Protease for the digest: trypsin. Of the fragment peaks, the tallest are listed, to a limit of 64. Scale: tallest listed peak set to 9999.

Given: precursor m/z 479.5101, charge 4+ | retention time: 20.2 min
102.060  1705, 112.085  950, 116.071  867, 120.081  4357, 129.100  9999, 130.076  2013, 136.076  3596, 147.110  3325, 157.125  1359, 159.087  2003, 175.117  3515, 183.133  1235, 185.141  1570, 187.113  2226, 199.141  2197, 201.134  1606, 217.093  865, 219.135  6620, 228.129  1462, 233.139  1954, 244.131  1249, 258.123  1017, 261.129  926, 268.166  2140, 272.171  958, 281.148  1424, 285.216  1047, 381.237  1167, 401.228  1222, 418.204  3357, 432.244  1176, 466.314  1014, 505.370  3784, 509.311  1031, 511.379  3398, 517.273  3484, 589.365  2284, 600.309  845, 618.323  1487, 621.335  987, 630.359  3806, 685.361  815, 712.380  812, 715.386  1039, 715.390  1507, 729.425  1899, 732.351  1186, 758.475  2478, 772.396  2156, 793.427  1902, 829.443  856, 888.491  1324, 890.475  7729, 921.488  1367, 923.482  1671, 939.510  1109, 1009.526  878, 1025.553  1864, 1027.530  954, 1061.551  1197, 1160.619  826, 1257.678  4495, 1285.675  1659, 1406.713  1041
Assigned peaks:
136.076	imm(Y)
175.117	y1
268.166	b3
418.204	y3
509.311	b5
517.273	y4
630.359	y5
793.427	y6
888.491	b8
890.475	y7
1009.526	y8-H2O
1025.553	b9
1027.530	y8
1257.678	a11
1285.675	b11
1406.713	y11
Leading candidate: PVALQIEHHPYLVQDR
Estimated confidence: 99%
Mods: none | Chemical formula: C87H135N25O24 | Monoisotopic mass: 1914.0112 Da | Precursor mass error: +0.1 ppm | Order not fixed by the main ion series: P1-A3, L4-Q5, I6-H8, Q14-D15